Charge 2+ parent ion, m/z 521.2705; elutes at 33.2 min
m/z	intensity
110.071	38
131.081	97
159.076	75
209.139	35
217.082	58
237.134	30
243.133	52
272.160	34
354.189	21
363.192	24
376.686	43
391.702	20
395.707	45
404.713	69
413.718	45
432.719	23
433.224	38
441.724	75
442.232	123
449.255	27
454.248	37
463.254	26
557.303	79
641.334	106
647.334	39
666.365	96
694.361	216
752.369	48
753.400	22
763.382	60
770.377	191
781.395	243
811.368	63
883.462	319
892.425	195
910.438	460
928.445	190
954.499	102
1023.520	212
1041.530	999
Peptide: SALERHSEL
Estimated confidence: near certain, 99%
PTMs: none
Monoisotopic mass: 1040.5251 Da
Precursor mass error: +1.3 ppm
Matched intensity: 79%
Bond coverage: 8 of 8
Protein: Small ribosomal subunit protein bS1m (MRPS28, Q9Y2Q9)
Protein positions: 54-62
Fragment assignments:
  110.07 imm H
  131.08 a2
  159.08 b2
  217.08 internal SE
  243.13 y2-H2O
  272.16 b3
  376.69 y6-H2O^2
  433.22 y7-H2O^2
  442.23 y7^2
  557.30 b5
  641.33 y5
  666.37 a6
  694.36 b6
  752.37 y6-H2O
  753.40 a7
  763.38 b7-H2O
  770.38 y6
  781.40 b7
  883.46 y7
  892.43 b8-H2O
  910.44 b8
  954.50 y8
  1041.53 precursor

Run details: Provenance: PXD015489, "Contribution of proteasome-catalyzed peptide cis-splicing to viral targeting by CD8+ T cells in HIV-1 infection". Sample source (organism): Homo sapiens. Recorded for this sample: strain: CD4.221 HLA-C*03:03 transfectant; material: B cell line cells; treatment: HIV-1 NL4-3 infection; extract: HLA class I-bound peptides (W6/32 immunoprecipitation). No protease digestion was performed before the peptides were measured. The instrument was Orbitrap Fusion Lumos.